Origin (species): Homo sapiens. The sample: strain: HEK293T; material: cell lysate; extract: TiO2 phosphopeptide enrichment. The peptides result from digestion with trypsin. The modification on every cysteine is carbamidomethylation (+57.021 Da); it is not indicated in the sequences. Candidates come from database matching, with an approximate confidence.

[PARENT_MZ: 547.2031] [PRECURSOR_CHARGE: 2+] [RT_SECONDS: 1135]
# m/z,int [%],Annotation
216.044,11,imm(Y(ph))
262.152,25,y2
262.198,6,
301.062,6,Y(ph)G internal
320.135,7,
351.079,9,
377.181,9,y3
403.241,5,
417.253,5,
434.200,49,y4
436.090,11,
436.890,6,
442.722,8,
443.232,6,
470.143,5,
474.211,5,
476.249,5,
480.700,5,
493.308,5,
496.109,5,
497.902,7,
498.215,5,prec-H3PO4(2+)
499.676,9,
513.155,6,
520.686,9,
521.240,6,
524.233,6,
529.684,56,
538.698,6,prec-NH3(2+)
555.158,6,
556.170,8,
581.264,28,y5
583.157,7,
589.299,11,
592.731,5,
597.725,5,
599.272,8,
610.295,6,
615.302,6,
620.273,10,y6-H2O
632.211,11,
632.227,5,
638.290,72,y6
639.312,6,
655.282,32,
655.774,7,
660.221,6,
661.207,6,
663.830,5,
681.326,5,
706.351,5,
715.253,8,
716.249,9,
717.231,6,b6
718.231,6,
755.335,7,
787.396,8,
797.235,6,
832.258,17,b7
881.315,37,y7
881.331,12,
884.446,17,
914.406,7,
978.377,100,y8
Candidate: DPY(ph)GFGDSR, high
Modifications: phosphorylation on Y3; Calculated monoisotopic mass: 1092.3914 Da; Precursor mass error: +0.3 ppm; Intensity explained: 48%; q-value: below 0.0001; Protein match: Nuclear receptor coactivator 5 (NCOA5, Q9HCD5); Organism: Homo sapiens; Neutral mass: 1092.392 Da; Order taken from the database: S8-R9